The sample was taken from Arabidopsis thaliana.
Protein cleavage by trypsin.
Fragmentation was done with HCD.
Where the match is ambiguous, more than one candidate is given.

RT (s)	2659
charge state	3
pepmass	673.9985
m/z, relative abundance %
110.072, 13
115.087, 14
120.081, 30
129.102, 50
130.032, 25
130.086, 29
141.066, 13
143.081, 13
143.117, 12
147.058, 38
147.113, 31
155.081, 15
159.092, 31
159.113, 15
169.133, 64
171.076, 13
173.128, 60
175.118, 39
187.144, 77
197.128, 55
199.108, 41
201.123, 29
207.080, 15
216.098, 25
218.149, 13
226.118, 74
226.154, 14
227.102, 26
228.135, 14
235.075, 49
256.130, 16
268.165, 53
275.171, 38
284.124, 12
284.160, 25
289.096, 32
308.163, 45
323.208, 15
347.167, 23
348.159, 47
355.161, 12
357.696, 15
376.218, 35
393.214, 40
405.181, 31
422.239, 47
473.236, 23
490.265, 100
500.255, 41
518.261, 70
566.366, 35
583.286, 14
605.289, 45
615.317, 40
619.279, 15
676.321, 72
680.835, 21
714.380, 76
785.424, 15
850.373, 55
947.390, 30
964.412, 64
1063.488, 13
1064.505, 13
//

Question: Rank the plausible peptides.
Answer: M[Oxidation]SLGLPVAATVNC[Propionamide]ADNTGAK - 0.90

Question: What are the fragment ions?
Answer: [(115.087, "AA-CO internal"), (129.102, "y1-H2O"), (130.086, "y1-NH3"), (143.081, "AA internal"), (147.113, "y1"), (169.133, "PV-CO internal"), (171.076, "b2-CH4SO"), (197.128, "PV internal"), (201.123, "y2-NH3"), (207.080, "a2"), (216.098, "NT internal"), (218.149, "y2"), (235.075, "b2"), (268.165, "GLP internal"), (275.171, "y3"), (284.160, "b3-CH4SO"), (289.096, "NC[Propionamide] internal"), (348.159, "b3"), (376.218, "y4"), (405.181, "b4"), (473.236, "y5-NH3"), (490.265, "y5"), (500.255, "b5-H2O"), (518.261, "b5"), (605.289, "y6"), (615.317, "b6"), (676.321, "y7"), (714.380, "b7"), (785.424, "b8"), (850.373, "y8"), (947.390, "y9-NH3"), (964.412, "y9"), (1063.488, "y10")]

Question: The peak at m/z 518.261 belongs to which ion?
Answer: Ion: b5. m/z: 518.261. Corresponds to the first 5 residues (MSLGL), charge 1+.